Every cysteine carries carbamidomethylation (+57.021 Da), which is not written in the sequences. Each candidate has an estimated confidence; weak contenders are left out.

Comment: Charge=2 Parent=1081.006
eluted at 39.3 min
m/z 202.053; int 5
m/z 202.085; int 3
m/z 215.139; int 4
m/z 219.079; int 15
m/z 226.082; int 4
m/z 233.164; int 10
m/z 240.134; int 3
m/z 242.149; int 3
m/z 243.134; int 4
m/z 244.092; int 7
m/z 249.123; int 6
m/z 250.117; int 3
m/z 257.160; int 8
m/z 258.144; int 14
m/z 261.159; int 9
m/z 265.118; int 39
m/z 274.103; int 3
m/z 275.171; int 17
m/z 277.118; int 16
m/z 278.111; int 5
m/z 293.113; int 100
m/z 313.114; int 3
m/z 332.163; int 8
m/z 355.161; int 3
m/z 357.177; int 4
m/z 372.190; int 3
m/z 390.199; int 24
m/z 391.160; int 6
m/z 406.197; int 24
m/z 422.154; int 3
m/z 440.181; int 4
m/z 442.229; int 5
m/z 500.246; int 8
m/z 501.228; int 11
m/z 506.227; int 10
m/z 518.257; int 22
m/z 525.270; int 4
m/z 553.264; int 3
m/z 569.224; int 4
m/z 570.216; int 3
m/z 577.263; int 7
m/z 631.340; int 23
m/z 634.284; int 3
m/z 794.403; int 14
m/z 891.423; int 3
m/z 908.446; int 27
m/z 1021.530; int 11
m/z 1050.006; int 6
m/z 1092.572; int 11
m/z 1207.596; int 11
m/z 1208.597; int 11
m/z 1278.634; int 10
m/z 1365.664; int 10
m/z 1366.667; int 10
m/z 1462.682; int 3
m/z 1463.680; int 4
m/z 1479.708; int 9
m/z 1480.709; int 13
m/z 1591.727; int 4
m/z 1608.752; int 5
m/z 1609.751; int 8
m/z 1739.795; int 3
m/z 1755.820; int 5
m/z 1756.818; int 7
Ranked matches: {"YEIFENSADAINYLQDQK": 0.99}
Calculated monoisotopic mass: 2160.0011 Da | Bonds covered: 15 of 17 | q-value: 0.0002 | Taxon: Acetivibrio thermocellus | Residues the ladder does not order: Y1-E2, Q17-K18
Marked peaks: 275.171: y2, 390.199: y3, 518.257: y4, 631.340: y5, 794.403: y6, 908.446: y7, 1021.530: y8, 1092.572: y9, 1207.596: y10, 1278.634: y11, 1365.664: y12, 1479.708: y13, 1608.752: y14, 1755.820: y15, 293.113: b2, 406.197: b3, 553.264: b4, 257.160: y2-H2O, 258.144: y2-NH3, 372.190: y3-H2O, 500.246: y4-H2O, 501.228: y4-NH3, 891.423: y7-NH3, 1462.682: y13-NH3, 1591.727: y14-NH3, 265.118: a2, 525.270: a4, 215.139: int EI-CO, 226.082: int EN-H2O, 233.164: int IF-CO, 242.149: int LQ, 243.134: int EI, 244.092: int EN, 249.123: int FE-CO, 250.117: int NY-CO, 261.159: int IF, 274.103: int SAD, 277.118: int FE, 278.111: int NY, 357.177: int LQD, 391.160: int FEN, 1208.597: y10 iso1, 1366.667: y12 iso1, 1463.680: y13-NH3 iso1, 1480.709: y13 iso1, 1609.751: y14 iso1, 1756.818: y15 iso1

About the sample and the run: Cells separated from substrate by centrifugation, bead-beating lysis, SDS-PAGE with each lane cut into 16 slices, in-gel trypsin digestion, C18 desalting; nanoLC-MS/MS on Q Exactive, 90 min gradient, data-dependent top-10, label-free quantification. Sample details: organism: SEM1b microbial consortium (Ruminiclostridium thermocellum, Coprothermobacter proteolyticus, Methanothermobacter thermautotrophicus and others); material: cells from culture; medium: spruce cellulose medium; time: 13 h. Enzyme: trypsin. Data were collected with HCD fragmentation on Q Exactive.